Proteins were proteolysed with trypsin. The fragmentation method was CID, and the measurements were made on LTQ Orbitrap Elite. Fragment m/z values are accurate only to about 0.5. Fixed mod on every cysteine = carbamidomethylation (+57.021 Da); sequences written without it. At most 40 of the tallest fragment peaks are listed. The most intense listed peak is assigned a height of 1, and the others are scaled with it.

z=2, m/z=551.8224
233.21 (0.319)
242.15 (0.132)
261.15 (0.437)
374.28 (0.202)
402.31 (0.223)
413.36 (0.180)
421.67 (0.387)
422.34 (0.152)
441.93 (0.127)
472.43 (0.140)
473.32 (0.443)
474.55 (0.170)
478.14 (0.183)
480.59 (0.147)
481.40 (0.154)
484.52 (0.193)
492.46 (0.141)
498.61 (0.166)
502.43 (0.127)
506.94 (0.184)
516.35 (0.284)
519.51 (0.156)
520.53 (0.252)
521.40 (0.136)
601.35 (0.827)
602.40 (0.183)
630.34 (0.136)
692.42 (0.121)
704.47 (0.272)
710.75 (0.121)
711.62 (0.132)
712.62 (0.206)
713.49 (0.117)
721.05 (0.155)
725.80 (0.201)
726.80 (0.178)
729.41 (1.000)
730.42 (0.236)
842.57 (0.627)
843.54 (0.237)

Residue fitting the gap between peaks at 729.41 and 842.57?
Difference 113.16, in line with leucine or isoleucine (L/I) (residue mass 113.08).

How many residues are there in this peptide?
It contains 9 residues.

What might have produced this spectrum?
FLIQQANLR, probability 99%

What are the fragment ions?
a2+ 233.21 | b2+ 261.15 | b3+ 374.28 | y3+ 402.31 | y7++ 421.67 | y4+ 473.32 | b4+ 502.43 | y5+ 601.35 | y5+ isotope 602.40 | b5+ 630.34 | y6+ 729.41 | y6+ isotope 730.42 | y7+ 842.57 | y7+ isotope 843.54